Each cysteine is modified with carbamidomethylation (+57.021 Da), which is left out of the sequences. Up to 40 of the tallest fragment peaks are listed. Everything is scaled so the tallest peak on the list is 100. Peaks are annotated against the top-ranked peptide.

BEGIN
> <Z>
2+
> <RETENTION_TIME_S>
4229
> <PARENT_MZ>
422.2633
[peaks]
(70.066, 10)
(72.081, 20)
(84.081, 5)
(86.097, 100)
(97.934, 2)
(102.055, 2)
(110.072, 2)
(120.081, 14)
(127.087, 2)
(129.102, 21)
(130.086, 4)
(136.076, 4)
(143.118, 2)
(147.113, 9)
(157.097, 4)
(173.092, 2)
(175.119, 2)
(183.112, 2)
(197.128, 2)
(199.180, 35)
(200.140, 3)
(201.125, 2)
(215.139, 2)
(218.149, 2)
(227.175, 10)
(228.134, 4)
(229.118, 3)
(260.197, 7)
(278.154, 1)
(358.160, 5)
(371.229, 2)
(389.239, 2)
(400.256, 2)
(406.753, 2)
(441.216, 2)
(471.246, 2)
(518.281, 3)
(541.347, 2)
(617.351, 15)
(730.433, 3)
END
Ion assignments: Imm-V = 72.081, Imm-K-NH3 = 84.081, Imm-L/I = 86.097, Imm-E = 102.055, y1-H2O = 129.102, y1-NH3 = 130.086, y1 = 147.113, a2 = 199.180, VE-CO internal = 201.125, b2 = 227.175, VE internal = 229.118, y2 = 260.197, VEE internal = 358.160, y3-H2O = 371.229, y3 = 389.239, LVEE internal = 471.246, y4 = 518.281, y5 = 617.351, y6 = 730.433
First choice: LLVEELK
Confidence in the match: firm
Lower-ranked matches: none
Modifications: none | Precursor mass error: +0.9 ppm | Intensity explained: 79% | Bonds covered: 6 of 6 | Protein: Costars family protein v1g158749 (v1g158749, A7RHL5) | Protein positions: 9-15 | Order not shown by the fragments: none

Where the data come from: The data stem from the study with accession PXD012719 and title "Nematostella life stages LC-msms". The material is from Nematostella vectensis. Proteolysis was carried out with trypsin. Mass spectrometer: Q Exactive. Fragmentation method: HCD.